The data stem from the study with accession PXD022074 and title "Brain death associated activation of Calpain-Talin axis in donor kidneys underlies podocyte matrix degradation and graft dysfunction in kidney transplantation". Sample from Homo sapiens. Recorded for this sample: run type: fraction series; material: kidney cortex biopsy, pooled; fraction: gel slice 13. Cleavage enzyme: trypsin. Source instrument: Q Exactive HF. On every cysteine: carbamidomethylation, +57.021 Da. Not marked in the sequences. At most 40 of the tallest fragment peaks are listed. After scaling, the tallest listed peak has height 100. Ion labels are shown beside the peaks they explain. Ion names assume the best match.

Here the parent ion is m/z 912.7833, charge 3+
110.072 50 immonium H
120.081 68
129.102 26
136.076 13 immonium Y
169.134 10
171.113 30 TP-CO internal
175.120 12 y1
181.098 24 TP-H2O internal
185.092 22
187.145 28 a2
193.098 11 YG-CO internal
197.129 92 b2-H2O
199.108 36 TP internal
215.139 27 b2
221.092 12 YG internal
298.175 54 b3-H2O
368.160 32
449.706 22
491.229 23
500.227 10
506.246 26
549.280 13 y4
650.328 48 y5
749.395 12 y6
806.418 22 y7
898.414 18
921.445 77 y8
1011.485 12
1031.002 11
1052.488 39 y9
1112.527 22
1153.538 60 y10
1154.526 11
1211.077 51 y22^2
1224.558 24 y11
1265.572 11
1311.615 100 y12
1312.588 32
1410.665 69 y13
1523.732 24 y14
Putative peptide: LTTPTYGDLNHLVSATMS[Formyl]GVTTCLR - 90%
Modifications: formylation on S18 | Chemical formula: C116H190N32O40S2 | Mass error: +0.8 ppm | Explained intensity: 72% | Backbone bonds with an ion: 14 of 24 | Order not fixed by the main ion series: L1-T2, P4-H11, T22-L24